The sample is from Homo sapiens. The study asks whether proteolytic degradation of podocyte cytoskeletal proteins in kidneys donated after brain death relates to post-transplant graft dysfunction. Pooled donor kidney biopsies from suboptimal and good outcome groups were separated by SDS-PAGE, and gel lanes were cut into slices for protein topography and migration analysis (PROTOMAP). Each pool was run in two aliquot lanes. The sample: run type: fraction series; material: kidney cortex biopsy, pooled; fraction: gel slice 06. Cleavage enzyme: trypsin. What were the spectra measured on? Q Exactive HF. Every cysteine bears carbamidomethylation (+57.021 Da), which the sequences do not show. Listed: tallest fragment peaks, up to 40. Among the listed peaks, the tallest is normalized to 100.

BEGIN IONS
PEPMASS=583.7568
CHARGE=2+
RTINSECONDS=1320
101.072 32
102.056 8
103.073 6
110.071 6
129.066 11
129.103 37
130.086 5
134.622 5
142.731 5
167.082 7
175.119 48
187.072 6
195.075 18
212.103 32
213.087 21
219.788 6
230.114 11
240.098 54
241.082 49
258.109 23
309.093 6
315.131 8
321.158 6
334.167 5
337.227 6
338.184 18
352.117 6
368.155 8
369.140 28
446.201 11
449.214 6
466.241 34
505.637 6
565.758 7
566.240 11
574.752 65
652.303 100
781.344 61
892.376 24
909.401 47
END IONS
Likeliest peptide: QEQEGEQYR (prob. 99%)
PTMs: none
Monoisotopic mass: 1165.5000 Da
Mass error: -0.8 ppm
Backbone bonds with an ion: 6 of 8
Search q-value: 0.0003
From protein: Pleckstrin homology domain-containing family A member 7 (PLEKHA7, Q6IQ23)
Residues the ladder does not order: Q1-E2, G5-E6
Identified fragments:
101.072 a1
102.056 immonium E
175.119 y1
187.072 internal-EG
230.114 a2
240.098 b2-H2O
241.082 b2-NH3
258.109 b2
315.131 internal-QEG
321.158 y2-NH3
338.184 y2
368.155 b3-H2O
369.140 b3-NH3
446.201 y7-H2O^2+
449.214 y3-NH3
466.241 y3
574.752 p-H2O^2+
652.303 y5
781.344 y6
892.376 y7-NH3
909.401 y7